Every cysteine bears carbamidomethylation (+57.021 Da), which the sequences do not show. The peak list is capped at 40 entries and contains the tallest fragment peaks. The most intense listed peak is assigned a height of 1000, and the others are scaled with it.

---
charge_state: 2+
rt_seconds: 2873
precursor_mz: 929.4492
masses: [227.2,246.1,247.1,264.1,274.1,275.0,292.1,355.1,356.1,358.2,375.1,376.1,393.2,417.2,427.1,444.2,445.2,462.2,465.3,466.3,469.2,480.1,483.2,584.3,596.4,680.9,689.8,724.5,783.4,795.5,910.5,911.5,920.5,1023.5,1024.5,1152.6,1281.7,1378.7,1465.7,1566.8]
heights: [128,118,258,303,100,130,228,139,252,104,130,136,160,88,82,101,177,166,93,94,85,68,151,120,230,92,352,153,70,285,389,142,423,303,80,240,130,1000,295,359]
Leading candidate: QYTSPEEIDAQLQAEK[Label:13C(6)15N(2)] [very high]
Calculated monoisotopic mass: 1856.8883 Da; Precursor error: -2.4 ppm; Intensity explained: 80%; Backbone bonds with an ion: 12 of 15; Protein match: 28 kDa heat- and acid-stable phosphoprotein (PDAP1, Q13442); Observed mass: 1856.884 Da; Order not shown by the fragments: Q1-Y2, A14-K16
Explained peaks: a2 (264.1), b2-H2O (274.1), b2-NH3 (275.0), b2 (292.1), y3 (355.1), b3-H2O (375.1), b3-NH3 (376.1), b3 (393.2), b4-H2O (462.2), y4-H2O (465.3), y4-NH3 (466.3), b4 (480.1), y4 (483.2), y5 (596.4), y12-H2O++ (680.9), y12++ (689.8), y6 (724.5), y7 (795.5), y8 (910.5), y8 isotope (911.5), prec-H2O++ (920.5), y9 (1023.5), y9 isotope (1024.5), y10 (1152.6), y11 (1281.7), y12 (1378.7), y13 (1465.7), y14 (1566.8)

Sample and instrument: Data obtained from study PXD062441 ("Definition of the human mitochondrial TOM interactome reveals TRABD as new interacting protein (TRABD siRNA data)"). Sample: Homo sapiens. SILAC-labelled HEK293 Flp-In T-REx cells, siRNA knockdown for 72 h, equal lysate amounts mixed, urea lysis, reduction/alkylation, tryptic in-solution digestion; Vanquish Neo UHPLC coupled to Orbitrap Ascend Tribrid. The peptides result from digestion with trypsin. Run on Orbitrap Ascend, fragmented with HCD. Low-resolution MS/MS; allow 0.5 m/z on fragment masses.